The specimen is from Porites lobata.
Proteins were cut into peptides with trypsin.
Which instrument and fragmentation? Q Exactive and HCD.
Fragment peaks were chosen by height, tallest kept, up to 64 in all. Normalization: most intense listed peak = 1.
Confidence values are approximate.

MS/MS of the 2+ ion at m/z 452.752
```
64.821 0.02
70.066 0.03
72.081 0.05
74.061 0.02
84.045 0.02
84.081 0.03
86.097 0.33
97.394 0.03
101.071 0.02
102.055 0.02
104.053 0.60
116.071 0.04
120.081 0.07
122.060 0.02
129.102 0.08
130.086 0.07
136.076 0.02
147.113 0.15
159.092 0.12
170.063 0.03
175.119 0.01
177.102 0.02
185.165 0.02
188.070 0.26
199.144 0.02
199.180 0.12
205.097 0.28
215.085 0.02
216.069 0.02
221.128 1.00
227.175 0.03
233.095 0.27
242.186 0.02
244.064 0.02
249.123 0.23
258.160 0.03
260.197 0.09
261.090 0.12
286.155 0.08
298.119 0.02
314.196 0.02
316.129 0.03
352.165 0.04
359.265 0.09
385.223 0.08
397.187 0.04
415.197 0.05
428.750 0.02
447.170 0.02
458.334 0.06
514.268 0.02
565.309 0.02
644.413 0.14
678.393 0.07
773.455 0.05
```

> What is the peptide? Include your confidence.
MEWVVIK
Certainty: 99%
Other candidates: none

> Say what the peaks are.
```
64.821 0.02 ?
70.066 0.03 ?
72.081 0.05 immonium V
74.061 0.02 ?
84.045 0.02 immonium E-H2O
84.081 0.03 immonium K-NH3
86.097 0.33 immonium L/I
97.394 0.03 ?
101.071 0.02 ?
102.055 0.02 immonium E
104.053 0.60 immonium M
116.071 0.04 ?
120.081 0.07 ?
122.060 0.02 ?
129.102 0.08 y(1)-H2O
130.086 0.07 y(1)-NH3
136.076 0.02 ?
147.113 0.15 y(1)
159.092 0.12 immonium W
170.063 0.03 ?
175.119 0.01 ?
177.102 0.02 ?
185.165 0.02 ?
188.070 0.26 ?
199.144 0.02 internal VV
199.180 0.12 ?
205.097 0.28 ?
215.085 0.02 ?
216.069 0.02 ?
221.128 1.00 ?
227.175 0.03 ?
233.095 0.27 a(2)
242.186 0.02 y(2)-H2O
244.064 0.02 ?
249.123 0.23 ?
258.160 0.03 internal WV-CO
260.197 0.09 y(2)
261.090 0.12 b(2)
286.155 0.08 internal WV
298.119 0.02 internal EW-H2O
314.196 0.02 y(5)-NH3++
316.129 0.03 internal EW
352.165 0.04 ?
359.265 0.09 y(3)
385.223 0.08 internal WVV
397.187 0.04 internal EWV-H2O
415.197 0.05 internal EWV
428.750 0.02 ?
447.170 0.02 b(3)
458.334 0.06 y(4)
514.268 0.02 internal EWVV
565.309 0.02 ?
644.413 0.14 y(5)
678.393 0.07 ?
773.455 0.05 y(6)
```

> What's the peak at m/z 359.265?
The peak at m/z 359.265 belongs to y(3), i.e. the last 3 residues (VIK), charge 1+.